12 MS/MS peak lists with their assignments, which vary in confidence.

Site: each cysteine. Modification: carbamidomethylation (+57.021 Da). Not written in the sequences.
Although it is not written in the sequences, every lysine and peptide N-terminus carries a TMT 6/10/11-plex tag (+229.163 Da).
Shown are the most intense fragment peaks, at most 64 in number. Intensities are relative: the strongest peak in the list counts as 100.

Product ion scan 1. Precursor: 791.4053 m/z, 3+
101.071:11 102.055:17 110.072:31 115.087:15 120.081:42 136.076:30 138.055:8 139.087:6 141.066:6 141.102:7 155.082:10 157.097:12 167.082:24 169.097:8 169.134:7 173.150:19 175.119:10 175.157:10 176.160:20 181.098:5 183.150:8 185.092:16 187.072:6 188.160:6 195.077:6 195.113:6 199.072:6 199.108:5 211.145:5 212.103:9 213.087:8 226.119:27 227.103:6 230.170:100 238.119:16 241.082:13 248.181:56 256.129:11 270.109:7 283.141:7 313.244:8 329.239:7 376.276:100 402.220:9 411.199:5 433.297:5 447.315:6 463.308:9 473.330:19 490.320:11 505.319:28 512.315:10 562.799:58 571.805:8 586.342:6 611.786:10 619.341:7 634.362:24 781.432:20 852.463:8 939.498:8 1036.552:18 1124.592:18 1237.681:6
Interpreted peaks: -
Likeliest peptide: not identified

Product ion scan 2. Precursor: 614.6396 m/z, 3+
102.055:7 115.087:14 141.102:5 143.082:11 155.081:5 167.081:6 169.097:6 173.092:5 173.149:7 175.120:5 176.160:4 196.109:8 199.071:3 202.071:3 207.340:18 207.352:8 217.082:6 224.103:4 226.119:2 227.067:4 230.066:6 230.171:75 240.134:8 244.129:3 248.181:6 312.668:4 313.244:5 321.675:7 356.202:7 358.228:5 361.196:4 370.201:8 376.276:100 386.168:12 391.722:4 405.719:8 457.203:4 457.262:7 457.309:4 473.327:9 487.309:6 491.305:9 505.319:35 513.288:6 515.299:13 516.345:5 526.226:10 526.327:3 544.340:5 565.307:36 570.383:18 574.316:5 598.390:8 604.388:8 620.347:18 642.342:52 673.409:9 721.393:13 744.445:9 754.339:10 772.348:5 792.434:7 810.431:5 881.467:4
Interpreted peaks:
ion	m/z
y1	376.276
y2	505.319
y3	620.347
y4	721.393
y5	792.434
b1	358.228
y2-H2O	487.309
b5-H3PO4	642.342
b7-H3PO4	810.431
b8-H3PO4	881.467
int. AAT-H2O	226.119
int. PAA	240.134
int. AAT	244.129
imm(E)	102.055
whole tag	230.171
Likeliest peptide: QGTGS[+79.9663]PAAAATDEK
Estimated probability: 85%
Could also be: QGT[+79.9663]GSPAAAATDEK (prob. 10%)
Calculated mass: 1840.8974 Da

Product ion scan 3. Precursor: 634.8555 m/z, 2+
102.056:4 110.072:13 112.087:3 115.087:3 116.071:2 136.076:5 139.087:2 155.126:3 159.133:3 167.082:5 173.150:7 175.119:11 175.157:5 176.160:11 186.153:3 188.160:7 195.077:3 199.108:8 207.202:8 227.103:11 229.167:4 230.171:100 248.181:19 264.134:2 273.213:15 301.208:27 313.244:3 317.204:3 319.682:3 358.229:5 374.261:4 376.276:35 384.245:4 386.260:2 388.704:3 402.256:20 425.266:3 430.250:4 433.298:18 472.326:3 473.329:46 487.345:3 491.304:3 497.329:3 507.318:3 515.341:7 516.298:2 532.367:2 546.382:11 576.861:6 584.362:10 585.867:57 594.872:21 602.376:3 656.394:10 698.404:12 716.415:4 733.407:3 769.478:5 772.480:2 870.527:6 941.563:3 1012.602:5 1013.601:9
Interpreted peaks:
ion	m/z
y1	376.276
y2	473.329
b1	301.208
b2	402.256
b3	515.341
y4-H3PO4	656.394
y5-H3PO4	769.478
y6-H3PO4	870.527
b2-H2O	384.245
b3-H2O	497.329
b4-H3PO4	584.362
b5-H3PO4	698.404
a1	273.213
a2	374.261
a3	487.345
prec-H3PO4²⁺	585.867
whole tag	230.171
Likeliest peptide: ATLS[+79.9663]NPK
Estimated probability: 99%
Calculated mass: 1267.6943 Da

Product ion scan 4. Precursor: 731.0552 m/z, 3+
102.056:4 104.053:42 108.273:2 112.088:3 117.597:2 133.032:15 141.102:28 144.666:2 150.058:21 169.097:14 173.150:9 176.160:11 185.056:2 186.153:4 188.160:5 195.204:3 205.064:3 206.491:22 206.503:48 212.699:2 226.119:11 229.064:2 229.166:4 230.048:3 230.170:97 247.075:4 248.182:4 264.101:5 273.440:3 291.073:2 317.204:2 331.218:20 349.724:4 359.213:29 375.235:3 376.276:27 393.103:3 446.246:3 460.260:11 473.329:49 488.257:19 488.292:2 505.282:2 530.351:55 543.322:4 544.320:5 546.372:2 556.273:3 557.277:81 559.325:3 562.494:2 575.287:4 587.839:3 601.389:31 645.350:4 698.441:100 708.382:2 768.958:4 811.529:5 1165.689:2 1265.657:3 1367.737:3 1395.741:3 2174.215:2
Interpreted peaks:
ion	m/z
y1	376.276
y2	473.329
y3	530.351
y4	601.389
y5	698.441
y5²⁺	349.724
y6	811.529
y13²⁺	768.958
b1	359.213
b2	488.257
y10-NH3	1165.689
b3-H3PO4	557.277
b11-H3PO4	1395.741
a1	331.218
a2	460.260
int. PA-CO	141.102
int. PA	169.097
int. PAG	226.119
imm(E)	102.056
imm(R-NH3)	112.088
whole tag	230.170
Likeliest peptide: EES[+79.9663]PTRINGSIPAGPK
Estimated probability: 70%
Could also be: EESPTRINGS[+79.9663]IPAGPK (prob. 15%); EESPT[+79.9663]RINGSIPAGPK (prob. 15%)

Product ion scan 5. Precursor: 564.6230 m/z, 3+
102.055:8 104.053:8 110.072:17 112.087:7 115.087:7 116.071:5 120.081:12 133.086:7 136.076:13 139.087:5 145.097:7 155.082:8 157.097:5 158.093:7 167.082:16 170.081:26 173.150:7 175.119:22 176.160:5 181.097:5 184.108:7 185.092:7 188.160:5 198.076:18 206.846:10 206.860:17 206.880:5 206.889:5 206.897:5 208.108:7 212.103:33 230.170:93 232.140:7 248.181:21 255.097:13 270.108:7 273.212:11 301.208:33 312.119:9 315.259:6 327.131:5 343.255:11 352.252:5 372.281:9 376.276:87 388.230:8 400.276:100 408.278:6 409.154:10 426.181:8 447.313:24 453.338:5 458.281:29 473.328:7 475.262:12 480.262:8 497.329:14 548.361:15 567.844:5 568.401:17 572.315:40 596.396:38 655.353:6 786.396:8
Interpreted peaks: -
Likeliest peptide: no reliable match

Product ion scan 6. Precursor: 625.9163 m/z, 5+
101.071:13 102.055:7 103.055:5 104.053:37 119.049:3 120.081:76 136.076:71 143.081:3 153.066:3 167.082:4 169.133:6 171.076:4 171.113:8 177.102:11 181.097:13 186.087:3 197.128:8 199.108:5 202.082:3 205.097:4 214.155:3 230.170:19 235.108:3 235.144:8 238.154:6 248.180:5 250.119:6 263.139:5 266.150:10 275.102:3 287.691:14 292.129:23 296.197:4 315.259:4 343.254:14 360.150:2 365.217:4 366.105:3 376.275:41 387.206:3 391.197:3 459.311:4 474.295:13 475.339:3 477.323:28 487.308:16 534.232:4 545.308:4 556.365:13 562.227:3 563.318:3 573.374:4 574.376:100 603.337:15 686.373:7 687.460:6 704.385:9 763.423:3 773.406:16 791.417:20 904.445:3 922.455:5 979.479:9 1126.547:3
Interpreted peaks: -
Likeliest peptide: not identified

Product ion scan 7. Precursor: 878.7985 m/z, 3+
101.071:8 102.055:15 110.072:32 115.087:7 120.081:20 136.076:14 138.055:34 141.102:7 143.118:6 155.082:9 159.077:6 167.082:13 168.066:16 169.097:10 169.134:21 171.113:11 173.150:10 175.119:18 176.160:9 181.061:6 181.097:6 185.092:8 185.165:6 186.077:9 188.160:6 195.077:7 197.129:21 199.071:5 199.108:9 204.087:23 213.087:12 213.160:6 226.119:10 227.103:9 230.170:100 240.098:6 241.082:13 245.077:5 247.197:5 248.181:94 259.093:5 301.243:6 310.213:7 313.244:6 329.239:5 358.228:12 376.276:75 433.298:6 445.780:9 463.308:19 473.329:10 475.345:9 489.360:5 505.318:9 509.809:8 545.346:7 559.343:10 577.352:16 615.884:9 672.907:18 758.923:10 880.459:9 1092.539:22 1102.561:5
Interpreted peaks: -
Likeliest peptide: none found

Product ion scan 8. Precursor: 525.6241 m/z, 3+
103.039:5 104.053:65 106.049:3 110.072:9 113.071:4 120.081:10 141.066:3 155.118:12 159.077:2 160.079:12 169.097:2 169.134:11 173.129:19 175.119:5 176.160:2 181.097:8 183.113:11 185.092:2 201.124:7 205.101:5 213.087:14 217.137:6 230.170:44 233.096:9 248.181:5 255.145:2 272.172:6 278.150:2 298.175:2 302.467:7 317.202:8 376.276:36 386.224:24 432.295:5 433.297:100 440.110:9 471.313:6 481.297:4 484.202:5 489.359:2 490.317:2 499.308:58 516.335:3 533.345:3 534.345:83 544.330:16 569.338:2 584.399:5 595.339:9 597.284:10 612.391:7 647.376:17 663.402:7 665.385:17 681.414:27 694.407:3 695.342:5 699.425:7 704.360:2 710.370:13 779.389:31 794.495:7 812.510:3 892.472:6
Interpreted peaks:
ion	m/z
y1	376.276
y2	433.297
y3	534.345
y4	665.385
b1	317.202
b2	484.202
b3	597.284
b4	710.370
y3-H2O	516.335
y4-H2O	647.376
b2-H3PO4	386.224
b3-H3PO4	499.308
b4-H3PO4	612.391
b5-H3PO4	699.425
b5-H2O	779.389
b6-H3PO4	812.510
b6-H2O	892.472
int. TG-H2O	141.066
int. TG	159.077
int. LS-CO	173.129
int. LS-H2O	183.113
int. LS	201.124
int. MT-CO	205.101
int. MT	233.096
imm(M)	104.053
whole tag	230.170
Likeliest peptide: SS[+79.9663]LLSLMTGK
Estimated probability: 98%
Calculated mass: 1573.8556 Da

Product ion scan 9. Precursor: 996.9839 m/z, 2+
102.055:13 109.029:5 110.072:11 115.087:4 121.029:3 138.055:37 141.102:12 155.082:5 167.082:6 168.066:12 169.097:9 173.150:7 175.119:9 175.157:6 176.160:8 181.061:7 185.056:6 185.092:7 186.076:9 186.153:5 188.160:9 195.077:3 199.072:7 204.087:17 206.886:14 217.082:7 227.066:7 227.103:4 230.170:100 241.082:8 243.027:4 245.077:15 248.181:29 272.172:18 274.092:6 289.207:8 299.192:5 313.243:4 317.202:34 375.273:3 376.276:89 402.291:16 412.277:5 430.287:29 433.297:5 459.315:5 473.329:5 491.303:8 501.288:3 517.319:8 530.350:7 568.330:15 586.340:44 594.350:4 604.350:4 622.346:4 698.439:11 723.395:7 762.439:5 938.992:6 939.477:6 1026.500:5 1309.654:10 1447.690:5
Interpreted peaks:
ion	m/z
y1	376.276
y2	491.303
y3	622.346
y4	723.395
y7	1026.500
y10	1309.654
b1	317.202
b2	430.287
b3	517.319
b2-H2O	412.277
b4-H3PO4	586.340
a1	289.207
a2	402.291
imm(E)	102.055
whole tag	230.170
Likeliest peptide: SISS[+79.9663]PSVSSETMDK
Estimated probability: 95%
Calculated mass: 1991.9528 Da

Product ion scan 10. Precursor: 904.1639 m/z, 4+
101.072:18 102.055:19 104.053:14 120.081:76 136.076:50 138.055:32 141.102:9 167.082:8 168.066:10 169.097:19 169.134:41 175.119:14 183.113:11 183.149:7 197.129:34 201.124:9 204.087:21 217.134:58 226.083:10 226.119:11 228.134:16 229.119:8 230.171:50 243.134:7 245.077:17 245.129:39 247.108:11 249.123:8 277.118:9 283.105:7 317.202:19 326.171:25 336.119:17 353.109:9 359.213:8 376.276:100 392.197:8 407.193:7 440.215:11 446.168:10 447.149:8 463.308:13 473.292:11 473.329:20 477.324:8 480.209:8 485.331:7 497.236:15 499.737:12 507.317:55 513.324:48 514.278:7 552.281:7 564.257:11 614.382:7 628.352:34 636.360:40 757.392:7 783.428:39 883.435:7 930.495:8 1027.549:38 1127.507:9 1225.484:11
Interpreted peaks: -
Likeliest peptide: unknown

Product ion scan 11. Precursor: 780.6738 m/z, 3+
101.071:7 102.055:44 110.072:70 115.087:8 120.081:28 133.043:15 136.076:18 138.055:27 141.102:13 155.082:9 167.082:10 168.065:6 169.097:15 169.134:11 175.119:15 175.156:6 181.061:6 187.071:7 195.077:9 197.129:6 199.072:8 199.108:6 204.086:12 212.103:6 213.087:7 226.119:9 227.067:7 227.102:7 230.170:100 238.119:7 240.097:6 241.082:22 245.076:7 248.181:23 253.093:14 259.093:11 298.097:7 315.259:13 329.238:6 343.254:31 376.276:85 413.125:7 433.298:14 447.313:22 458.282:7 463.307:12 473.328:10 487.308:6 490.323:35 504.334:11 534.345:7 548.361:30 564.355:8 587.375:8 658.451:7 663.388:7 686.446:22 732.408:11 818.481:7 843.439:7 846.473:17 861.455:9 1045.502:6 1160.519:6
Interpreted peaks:
ion	m/z
y1	376.276
y2	447.313
y3	548.361
y4	663.388
b1	343.254
b2	490.323
b3	587.375
b4	686.446
b5	846.473
y5-H3PO4	732.408
y6-H3PO4	861.455
a1	315.259
a4	658.451
a5	818.481
int. CHD	413.125
imm(E)	102.055
imm(H)	110.072
imm(F)	120.081
imm(C(cam))	133.043
whole tag	230.170
Likeliest peptide: LFPVCHDS[+79.9663]DES[+79.9663]DTAK as its M+1 isotope
Estimated probability: 99%
Calculated mass: 2337.9995 Da

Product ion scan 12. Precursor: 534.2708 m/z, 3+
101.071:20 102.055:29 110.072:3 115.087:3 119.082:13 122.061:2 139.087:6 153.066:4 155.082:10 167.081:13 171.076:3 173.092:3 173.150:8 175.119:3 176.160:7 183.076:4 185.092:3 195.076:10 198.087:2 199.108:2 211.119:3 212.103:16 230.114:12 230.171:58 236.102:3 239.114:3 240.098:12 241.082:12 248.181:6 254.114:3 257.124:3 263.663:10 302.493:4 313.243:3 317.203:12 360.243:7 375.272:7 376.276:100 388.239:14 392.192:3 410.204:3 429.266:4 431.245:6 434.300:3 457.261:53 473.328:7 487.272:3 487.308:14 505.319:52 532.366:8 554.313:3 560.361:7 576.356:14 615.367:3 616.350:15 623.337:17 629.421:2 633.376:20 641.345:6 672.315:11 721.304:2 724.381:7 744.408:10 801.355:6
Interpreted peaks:
ion	m/z
y1	376.276
y2	505.319
y3	633.376
b1	317.203
b2	388.239
y2-H2O	487.308
y3-H2O	615.367
y3-NH3	616.350
y4-NH3	744.408
b3-H3PO4	457.261
b4-H3PO4	554.313
b5-H3PO4	641.345
a2	360.243
int. PS-H2O	167.081
int. PS	185.092
int. TQ-H2O	212.103
int. TQ	230.114
int. QQ	257.124
imm(Q)	101.071
imm(E)	102.055
whole tag	230.171
Likeliest peptide: SAS[+79.9663]PSTQQEK
Estimated probability: 98%
Calculated mass: 1599.7911 Da

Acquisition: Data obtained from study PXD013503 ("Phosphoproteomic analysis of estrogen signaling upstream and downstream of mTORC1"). The biological material was derived from Homo sapiens. For these measurements the instrument was Q Exactive.